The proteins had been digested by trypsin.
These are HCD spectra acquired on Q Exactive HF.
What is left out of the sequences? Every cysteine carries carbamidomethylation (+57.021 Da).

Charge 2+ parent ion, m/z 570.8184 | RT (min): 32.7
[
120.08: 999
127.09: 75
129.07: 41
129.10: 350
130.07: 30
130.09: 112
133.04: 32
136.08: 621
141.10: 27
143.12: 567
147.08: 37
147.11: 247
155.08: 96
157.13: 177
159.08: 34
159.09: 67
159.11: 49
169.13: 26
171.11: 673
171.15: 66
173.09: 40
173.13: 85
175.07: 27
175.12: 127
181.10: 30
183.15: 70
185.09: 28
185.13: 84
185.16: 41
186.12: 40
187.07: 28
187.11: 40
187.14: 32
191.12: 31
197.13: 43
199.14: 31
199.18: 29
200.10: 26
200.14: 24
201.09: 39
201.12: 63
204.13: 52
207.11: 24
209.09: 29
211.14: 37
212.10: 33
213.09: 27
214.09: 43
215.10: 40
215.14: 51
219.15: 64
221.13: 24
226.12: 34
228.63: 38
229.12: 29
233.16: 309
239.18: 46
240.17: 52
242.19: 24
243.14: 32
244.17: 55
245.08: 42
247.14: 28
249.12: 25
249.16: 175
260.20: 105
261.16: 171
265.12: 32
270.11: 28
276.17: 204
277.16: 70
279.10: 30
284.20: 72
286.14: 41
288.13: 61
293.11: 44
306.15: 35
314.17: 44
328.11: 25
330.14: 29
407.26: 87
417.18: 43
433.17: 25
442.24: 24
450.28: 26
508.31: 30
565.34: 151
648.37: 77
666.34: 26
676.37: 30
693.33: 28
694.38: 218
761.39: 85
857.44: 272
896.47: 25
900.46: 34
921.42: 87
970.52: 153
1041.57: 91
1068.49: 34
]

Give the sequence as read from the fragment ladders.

Neutral precursor mass: 1139.622 Da, from m/z 570.8184 at charge 2+.

y ladder, starting at 19.018 for water plus a proton, read from the C-terminus:
y1 147.11: +128.09 = K
y2 260.20: +113.09 = L/I
y3 407.26: +147.06 = F
y4 508.31: +101.05 = T
y5 565.34: +57.03 = G
y6 694.38: +129.04 = E
y7 857.44: +163.06 = Y
y8 970.52: +113.08 = L/I
y9 1041.57: +71.05 = A
From the last y ion to the whole peptide (MH+): 99.06 = V

Reading from the N-terminal end, the b series starts at a proton (1.007):
b2 171.11: +170.10 = a gap (could be A + V, or G + L/I, in either order)
b3 284.20: +113.09 = L/I

The matching peptide is VALYEGTFLK; 1139.623 Da is its calculated mass. These steps cannot tell L from I.

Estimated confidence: confident, 99%
Assigned peaks:
- y1, 147.11
- y2, 260.20
- y3, 407.26
- y4, 508.31
- y5, 565.34
- y6, 694.38
- y7, 857.44
- y8, 970.52
- y9, 1041.57
- b2, 171.11
- b3, 284.20
- y1-H2O, 129.10
- y1-NH3, 130.09
- y2-H2O, 242.19
- y6-H2O, 676.37
- a2, 143.12
- internal-AL-CO, 157.13
- internal-GT, 159.08
- internal-AL, 185.13
- internal-EG, 187.07
- internal-TF-CO, 221.13
- internal-FL-CO, 233.16
- internal-TF, 249.12
- internal-LY-CO, 249.16
- internal-FL, 261.16
- internal-YE-CO, 265.12
- internal-LY, 277.16
- internal-GTF-H2O, 288.13
- internal-YE, 293.11
- internal-GTF, 306.15
- imm(F), 120.08
- imm(Y), 136.08